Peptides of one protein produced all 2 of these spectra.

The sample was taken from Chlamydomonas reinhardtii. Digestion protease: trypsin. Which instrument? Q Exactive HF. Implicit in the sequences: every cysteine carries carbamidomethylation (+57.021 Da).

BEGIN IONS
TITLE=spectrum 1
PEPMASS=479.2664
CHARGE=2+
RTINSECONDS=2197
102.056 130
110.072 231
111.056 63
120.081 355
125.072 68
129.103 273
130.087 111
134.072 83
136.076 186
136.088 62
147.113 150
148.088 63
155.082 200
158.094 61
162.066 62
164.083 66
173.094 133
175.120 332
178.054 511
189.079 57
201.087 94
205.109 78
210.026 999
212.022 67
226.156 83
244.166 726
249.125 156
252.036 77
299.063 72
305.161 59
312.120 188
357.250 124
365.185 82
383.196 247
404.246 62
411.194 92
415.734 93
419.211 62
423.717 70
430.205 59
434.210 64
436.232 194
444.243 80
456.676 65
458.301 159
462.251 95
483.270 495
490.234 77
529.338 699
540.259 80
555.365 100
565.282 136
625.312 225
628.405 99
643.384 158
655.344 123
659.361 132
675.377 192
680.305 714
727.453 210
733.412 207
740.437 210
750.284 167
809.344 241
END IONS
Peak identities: 147.113 -> y1 +K | 244.166 -> y2 +P | 357.250 -> y3 +L | 458.301 -> y4 +T | 529.338 -> y5 +A | 628.405 -> y6 +V | 201.087 -> b2 +EA | 129.103 -> y1-18 | 130.087 -> y1-17 | 226.156 -> y2-18 | 312.120 -> b3-18 | 411.194 -> b4-18 | 102.056 -> a1 | 173.094 -> a2
Proposed sequence: EAEVATLPK [near certain]

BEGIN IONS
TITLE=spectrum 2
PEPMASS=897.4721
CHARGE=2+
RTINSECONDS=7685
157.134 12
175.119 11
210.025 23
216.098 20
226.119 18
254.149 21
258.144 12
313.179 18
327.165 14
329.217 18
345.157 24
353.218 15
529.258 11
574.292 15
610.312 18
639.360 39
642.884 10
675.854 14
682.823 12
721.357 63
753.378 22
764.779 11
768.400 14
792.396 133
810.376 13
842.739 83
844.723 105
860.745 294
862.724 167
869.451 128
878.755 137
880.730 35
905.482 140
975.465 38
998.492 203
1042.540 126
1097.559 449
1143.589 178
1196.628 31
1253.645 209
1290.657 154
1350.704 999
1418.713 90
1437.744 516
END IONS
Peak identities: 175.119 -> y1 +R | 639.360 -> y5 | 768.400 -> y6 +E | 869.451 -> y7 +T | 998.492 -> y8 +E | 1097.559 -> y9 +V | 1196.628 -> y10 +V | 1253.645 -> y11 +G | 1350.704 -> y12 +P | 675.854 -> y12(2+) | 1437.744 -> y13 +S | 226.119 -> b3-18 | 254.149 -> internal PGV | 258.144 -> internal SGI | 353.218 -> internal PGVV
Proposed sequence: VSGISPGVVETEFFAVR [near certain]
Likely also present: AINTEVIGASIDSQFTHLAFSNTPR (3+, m/z 897.12): 529.258 -> b5 | 574.292 -> y5 | 721.357 -> y6 | 792.396 -> y7 | 905.482 -> y8 | 1042.540 -> y9 | 1143.589 -> y10 | 1290.657 -> y11 | 1418.713 -> y12

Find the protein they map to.
Guanylate kinase 1 (CHLRE_09g394102v5, A0A2K3DEF1).

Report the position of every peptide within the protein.
EAEVATLPK (403-411), VSGISPGVVETEFFAVR (525-541).

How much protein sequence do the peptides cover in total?
Of 592 residues, they cover 26 (4%).